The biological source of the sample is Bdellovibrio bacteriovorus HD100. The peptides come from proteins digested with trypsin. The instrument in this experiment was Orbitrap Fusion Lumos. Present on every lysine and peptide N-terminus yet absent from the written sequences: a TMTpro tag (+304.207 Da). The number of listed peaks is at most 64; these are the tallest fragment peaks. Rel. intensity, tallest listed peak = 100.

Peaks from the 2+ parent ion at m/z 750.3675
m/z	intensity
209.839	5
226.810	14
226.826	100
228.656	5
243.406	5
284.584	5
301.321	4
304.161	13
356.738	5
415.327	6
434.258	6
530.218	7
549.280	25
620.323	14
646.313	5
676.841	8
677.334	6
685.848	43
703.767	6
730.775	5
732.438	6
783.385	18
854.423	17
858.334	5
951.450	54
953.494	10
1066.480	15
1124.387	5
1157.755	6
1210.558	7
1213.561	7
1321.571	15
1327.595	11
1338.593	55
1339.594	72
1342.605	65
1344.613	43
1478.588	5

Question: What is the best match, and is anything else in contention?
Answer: EDAYAVNERE, probability 99%

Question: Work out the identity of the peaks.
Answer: 304.161 [y2] | 646.313 [y5] | 951.450 [y8] | 1066.480 [y9] | 434.258 [b1] | 549.280 [b2] | 620.323 [b3] | 783.385 [b4] | 854.423 [b5] | 953.494 [b6] | 676.841 [b9(2+)] | 530.218 [y4-NH3]